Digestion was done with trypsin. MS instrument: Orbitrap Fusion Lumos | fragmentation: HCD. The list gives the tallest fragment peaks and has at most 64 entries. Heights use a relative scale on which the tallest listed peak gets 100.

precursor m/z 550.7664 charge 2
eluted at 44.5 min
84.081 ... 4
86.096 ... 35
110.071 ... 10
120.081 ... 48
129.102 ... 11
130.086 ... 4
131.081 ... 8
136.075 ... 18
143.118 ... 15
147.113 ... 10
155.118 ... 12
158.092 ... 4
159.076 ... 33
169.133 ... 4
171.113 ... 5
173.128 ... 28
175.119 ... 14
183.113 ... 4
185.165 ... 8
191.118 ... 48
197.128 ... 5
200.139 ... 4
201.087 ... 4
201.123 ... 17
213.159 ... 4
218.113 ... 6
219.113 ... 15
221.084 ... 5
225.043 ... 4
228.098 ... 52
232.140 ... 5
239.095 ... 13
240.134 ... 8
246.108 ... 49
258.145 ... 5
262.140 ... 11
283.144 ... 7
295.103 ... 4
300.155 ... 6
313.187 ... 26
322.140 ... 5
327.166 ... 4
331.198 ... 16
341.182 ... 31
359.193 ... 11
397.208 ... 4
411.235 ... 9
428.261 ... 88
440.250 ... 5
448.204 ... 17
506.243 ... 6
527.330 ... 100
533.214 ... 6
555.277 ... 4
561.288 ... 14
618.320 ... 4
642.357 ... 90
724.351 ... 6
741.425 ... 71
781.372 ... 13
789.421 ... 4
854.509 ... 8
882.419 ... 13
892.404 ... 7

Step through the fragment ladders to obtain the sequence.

The precursor, m/z 550.7664 with charge state 2+, has neutral mass 1099.518 Da.

y ions: C-terminus first, starting mass water plus a proton (19.018):
y1 147.113: +128.095 = K
y2 262.140: +115.027 = D
y? 448.204: +186.064 = a gap that fits W, or A + D, or E + G (order open)
y? 561.288: +113.084 = L/I
y? 724.351: +163.063 = Y
y? 781.372: +57.021 = G
y? 882.419: +101.047 = T
Delta mass, final y ion to intact peptide (MH+): 218.11 = a gap that fits A + F (order open)

From these steps alone: <218.11>TGYL<186.064>DK. Each L may be isoleucine.

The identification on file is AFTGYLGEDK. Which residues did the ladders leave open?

218.11 Da is AF, whose residues add up to 218.106.
186.064 Da is GE, whose residues add up to 186.064.
Calculated mass 1099.519 Da; observed 1099.518 Da.

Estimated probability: 0.99
Ion assignments:
  147.113 y1
  262.140 y2
  448.204 y4
  561.288 y5
  724.351 y6
  781.372 y7
  882.419 y8
  219.113 b2
  129.102 y1-H2O
  130.086 y1-NH3
  506.243 y9-H2O++
  191.118 a2
  300.155 int(LGE)
  322.140 int(TGY)
  84.081 imm K-NH3
  86.096 imm L/I
  120.081 imm F
  136.075 imm Y